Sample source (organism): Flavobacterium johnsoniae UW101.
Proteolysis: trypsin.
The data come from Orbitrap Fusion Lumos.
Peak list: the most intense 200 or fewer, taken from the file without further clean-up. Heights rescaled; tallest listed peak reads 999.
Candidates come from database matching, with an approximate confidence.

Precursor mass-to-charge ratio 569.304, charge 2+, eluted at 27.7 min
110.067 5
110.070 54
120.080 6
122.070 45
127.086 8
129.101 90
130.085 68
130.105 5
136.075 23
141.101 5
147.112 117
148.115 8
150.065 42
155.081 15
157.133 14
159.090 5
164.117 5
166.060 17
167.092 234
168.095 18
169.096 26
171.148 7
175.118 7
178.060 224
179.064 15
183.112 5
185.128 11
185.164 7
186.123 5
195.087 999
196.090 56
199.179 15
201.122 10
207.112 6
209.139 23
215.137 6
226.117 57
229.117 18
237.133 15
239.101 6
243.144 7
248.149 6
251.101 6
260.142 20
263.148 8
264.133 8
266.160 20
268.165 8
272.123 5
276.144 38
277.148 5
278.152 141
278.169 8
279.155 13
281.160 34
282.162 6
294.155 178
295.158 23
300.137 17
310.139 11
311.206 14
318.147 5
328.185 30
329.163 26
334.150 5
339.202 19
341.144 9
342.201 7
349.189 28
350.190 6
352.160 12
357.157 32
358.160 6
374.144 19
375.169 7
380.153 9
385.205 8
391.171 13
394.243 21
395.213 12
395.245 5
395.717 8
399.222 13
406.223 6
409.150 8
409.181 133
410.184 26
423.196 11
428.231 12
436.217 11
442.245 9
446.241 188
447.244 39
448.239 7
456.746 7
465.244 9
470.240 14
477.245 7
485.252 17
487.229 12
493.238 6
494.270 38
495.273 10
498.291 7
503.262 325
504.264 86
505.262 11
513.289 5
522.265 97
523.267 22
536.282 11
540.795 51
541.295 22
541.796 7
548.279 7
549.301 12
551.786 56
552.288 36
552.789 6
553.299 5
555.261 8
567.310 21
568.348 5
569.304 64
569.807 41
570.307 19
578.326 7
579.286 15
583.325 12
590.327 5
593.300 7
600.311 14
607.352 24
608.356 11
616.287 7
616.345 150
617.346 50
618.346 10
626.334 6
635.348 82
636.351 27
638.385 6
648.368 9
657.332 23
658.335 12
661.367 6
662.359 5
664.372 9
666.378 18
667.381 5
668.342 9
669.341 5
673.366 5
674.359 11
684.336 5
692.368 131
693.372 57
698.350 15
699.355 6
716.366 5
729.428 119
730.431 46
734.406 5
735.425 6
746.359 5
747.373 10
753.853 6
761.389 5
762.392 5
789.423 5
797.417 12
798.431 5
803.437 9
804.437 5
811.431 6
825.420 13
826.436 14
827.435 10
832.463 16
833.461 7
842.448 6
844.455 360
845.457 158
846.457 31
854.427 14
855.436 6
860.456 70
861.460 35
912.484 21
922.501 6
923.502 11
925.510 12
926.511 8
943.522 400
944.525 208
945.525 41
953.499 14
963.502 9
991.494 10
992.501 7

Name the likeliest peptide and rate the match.
GHVDLLGPAMK (99%)

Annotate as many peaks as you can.
- 147.112: y1 +K
- 278.152: y2 +M
- 349.189: y3 +A
- 446.241: y4 +P
- 503.262: y5 +G
- 616.345: y6 +L
- 729.428: y7 +L
- 844.455: y8 +D
- 943.522: y9 +V
- 540.795: y10 2+ +H
- 195.087: b2 +GH
- 294.155: b3 +V
- 409.181: b4 +D
- 522.265: b5 +L
- 635.348: b6 +L
- 692.368: b7 +G
- 789.423: b8 +P
- 395.213: b8 2+
- 860.456: b9 +A
- 991.494: b10 +M
- 129.101: y1-H2O
- 130.085: y1-NH3
- 260.142: y2-H2O
- 428.231: y4-H2O
- 925.510: y9-H2O
- 276.144: b3-H2O
- 391.171: b4-H2O
- 674.359: b7-H2O
- 842.448: b9-H2O
- 167.092: a2
- 266.160: a3
- 494.270: a5
- 607.352: a6
- 664.372: a7
- 832.463: a9
- 963.502: a10
- 569.304: p 2+
- 127.086: int(GP-CO)
- 141.101: int(PA-CO)
- 155.081: int(GP)
- 169.096: int(PA)
- 201.122: int(DL-CO)
- 209.139: int(HV-CO)
- 226.117: int(GPA)
- 229.117: int(DL)
- 237.133: int(HV)
- 268.165: int(LGP)
- 300.137: int(PAM)
- 328.185: int(VDL)
- 339.202: int(LGPA)
- 342.201: int(DLL)
- 352.160: int(HVD)
- 357.157: int(GPAM)
- 399.222: int(DLLG)
- 465.244: int(HVDL)
- 110.070: H immonium
- 130.105: y1-H2O M+1
- 148.115: y1 M+1
- 168.095: a2 M+1
- 196.090: b2 M+1
- 277.148: b3-H2O M+1
- 279.155: y2 M+1
- 295.158: b3 M+1
- 350.190: y3 M+1
- 358.160: int(GPAM) M+1
- 395.717: b8 2+ M+1
- 410.184: b4 M+1
- 447.244: y4 M+1
- 495.273: a5 M+1
- 504.264: y5 M+1
- 523.267: b5 M+1
- 541.295: y10 2+ M+1
- 541.796: y10 2+ M+2
- 569.807: p 2+ M+1
- 570.307: p 2+ M+2
- 608.356: a6 M+1
- 617.346: y6 M+1
- 618.346: y6 M+2
- 636.351: b6 M+1
- 693.372: b7 M+1
- 730.431: y7 M+1
- 833.461: a9 M+1
- 845.457: y8 M+1
- 846.457: y8 M+2
- 861.460: b9 M+1
- 926.511: y9-H2O M+1
- 944.525: y9 M+1
- 945.525: y9 M+2
- 992.501: b10 M+1

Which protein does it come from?
Acyl-CoA dehydrogenase domain protein (Fjoh_4756, A5FAM0), residues 430 to 440.